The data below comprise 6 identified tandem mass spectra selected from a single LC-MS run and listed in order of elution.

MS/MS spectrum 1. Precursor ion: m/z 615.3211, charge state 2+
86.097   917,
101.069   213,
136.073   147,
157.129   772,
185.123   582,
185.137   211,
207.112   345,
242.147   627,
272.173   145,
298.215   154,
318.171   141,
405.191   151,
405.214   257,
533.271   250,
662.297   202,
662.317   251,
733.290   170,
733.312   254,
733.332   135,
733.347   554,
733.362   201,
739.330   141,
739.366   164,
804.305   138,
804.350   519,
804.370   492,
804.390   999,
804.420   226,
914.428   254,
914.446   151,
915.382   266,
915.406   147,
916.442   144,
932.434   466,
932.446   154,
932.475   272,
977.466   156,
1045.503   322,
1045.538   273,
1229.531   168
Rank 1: AIIQAAEQSGGGK
Conf.: 99%
Identified fragments: {"imm(L/I)": 86.097, "imm(Q)": 101.069, "internal IQ": 242.147, "b3": 298.215, "y4": 318.171, "y5": 405.214, "y6": 533.271, "y7": 662.317, "y8": 733.347, "y9": 804.390, "y10-H2O": 914.428, "y10-NH3": 915.406, "y10": 932.446, "y11": 1045.538}

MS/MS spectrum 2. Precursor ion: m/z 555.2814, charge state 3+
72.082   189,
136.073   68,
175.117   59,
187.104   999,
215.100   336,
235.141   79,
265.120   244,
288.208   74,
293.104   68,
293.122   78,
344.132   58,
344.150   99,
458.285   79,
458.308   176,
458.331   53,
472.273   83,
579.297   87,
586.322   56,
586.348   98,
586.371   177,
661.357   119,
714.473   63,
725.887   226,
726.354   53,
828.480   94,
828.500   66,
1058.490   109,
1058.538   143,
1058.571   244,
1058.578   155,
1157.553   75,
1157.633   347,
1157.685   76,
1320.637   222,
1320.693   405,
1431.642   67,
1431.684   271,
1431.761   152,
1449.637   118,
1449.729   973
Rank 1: DVEYVDDNKQGIIR
Conf.: 99%
Identified fragments: {"imm(V)": 72.082, "y1": 175.117, "a2": 187.104, "b2": 215.100, "y2": 288.208, "b3": 344.150, "y4": 458.308, "y8++": 472.273, "y10++": 579.297, "y5": 586.371, "y6": 714.473, "y7": 828.500, "y9": 1058.571, "y10": 1157.633, "y11": 1320.693, "y12-H2O": 1431.761, "y12": 1449.729}

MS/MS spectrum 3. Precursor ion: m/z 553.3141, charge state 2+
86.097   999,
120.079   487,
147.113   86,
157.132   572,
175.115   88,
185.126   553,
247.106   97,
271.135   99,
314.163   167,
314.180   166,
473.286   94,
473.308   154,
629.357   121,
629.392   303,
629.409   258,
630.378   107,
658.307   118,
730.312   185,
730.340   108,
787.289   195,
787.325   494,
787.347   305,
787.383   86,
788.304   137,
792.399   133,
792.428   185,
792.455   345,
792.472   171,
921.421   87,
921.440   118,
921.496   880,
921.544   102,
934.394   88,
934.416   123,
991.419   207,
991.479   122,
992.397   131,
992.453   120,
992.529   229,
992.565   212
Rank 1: LAEYGVNLVK
Conf.: 99%
Identified fragments: {"imm(L/I)": 86.097, "y1": 147.113, "a2": 157.132, "b2": 185.126, "internal GVN": 271.135, "b3": 314.163, "y4": 473.308, "y6": 629.392, "b7-NH3": 730.340, "y7": 792.455, "y8": 921.496, "y9": 992.529}

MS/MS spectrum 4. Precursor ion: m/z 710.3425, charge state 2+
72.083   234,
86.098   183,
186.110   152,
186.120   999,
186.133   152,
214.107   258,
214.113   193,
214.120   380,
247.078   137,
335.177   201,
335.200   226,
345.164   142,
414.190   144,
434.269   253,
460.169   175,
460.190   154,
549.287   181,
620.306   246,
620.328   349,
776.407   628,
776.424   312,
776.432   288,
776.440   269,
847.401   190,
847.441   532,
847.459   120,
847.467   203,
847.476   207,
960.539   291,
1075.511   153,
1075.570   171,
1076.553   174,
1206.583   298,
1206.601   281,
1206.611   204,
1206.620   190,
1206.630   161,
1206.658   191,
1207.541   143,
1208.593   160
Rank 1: NVMDLAGVADVTSK
Conf.: 99%
Identified fragments: {"imm(V)": 72.083, "imm(L/I)": 86.098, "a2": 186.120, "b2": 214.120, "internal MD": 247.078, "y3": 335.200, "b3": 345.164, "y4": 434.269, "b4": 460.190, "y5": 549.287, "y6": 620.328, "y8": 776.407, "y9": 847.459, "y10": 960.539, "y11": 1075.570, "y12": 1206.601}

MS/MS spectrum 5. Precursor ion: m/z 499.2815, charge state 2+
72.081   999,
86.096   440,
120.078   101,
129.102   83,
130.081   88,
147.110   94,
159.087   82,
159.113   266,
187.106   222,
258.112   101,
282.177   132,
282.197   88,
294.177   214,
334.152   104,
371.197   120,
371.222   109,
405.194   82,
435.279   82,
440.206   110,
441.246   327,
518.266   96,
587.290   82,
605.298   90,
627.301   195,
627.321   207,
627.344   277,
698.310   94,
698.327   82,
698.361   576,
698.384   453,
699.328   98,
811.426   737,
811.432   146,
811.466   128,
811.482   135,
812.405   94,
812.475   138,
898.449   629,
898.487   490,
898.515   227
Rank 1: VSIAWFFK
Conf.: 99%
Identified fragments: {"imm(V)": 72.081, "imm(L/I)": 86.096, "imm(F)": 120.078, "y1-H2O": 129.102, "y1-NH3": 130.081, "y1": 147.110, "imm(W)": 159.087, "a2": 159.113, "b2": 187.106, "b3-H2O": 282.177, "y2": 294.177, "internal WF": 334.152, "b4": 371.222, "internal AWF": 405.194, "y3": 441.246, "internal IAWF": 518.266, "y4": 627.321, "y5": 698.361, "y6": 811.432, "y7": 898.487}

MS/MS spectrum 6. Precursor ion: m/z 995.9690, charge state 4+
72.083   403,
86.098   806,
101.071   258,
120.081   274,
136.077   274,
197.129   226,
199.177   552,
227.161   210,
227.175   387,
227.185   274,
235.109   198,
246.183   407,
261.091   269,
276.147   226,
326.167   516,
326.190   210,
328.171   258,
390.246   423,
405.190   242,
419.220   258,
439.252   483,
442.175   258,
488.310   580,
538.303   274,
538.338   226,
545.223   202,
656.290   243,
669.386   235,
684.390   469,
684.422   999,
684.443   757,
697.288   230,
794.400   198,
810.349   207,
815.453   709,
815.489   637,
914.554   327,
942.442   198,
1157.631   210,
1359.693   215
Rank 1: ILYAAFDEIKNETGNDPVEVFQQAMENVMPVLEVK
Conf.: 90%
Identified fragments: {"imm(V)": 72.083, "imm(L/I)": 86.098, "imm(Q)": 101.071, "imm(F)": 120.081, "imm(Y)": 136.077, "internal PV": 197.129, "a2": 199.177, "b2": 227.175, "internal YA": 235.109, "y2": 246.183, "internal ME": 261.091, "internal PVE": 326.167, "internal VMP": 328.171, "b3": 390.246, "internal PVLE": 439.252, "y4": 488.310, "y6": 684.422, "b7": 794.400, "y7": 815.453, "y8": 914.554, "y10": 1157.631, "y12": 1359.693}

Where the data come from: The study characterizes membrane vesicles shed by Lactobacillus species and compares the protein content of purified vesicles with that of the producing cell pellets. Vesicles and pellets were harvested at 60 h from anaerobic MRS cultures in biological triplicate and analysed by shotgun proteomics. Recorded for this sample: organism: Lactobacillus reuteri; strain: ATCC 23272; material: cell pellet; time: 60 h growth; medium: MRS broth, anaerobic. The protein sample was treated with trypsin for digestion. These spectra were measured on TripleTOF 5600.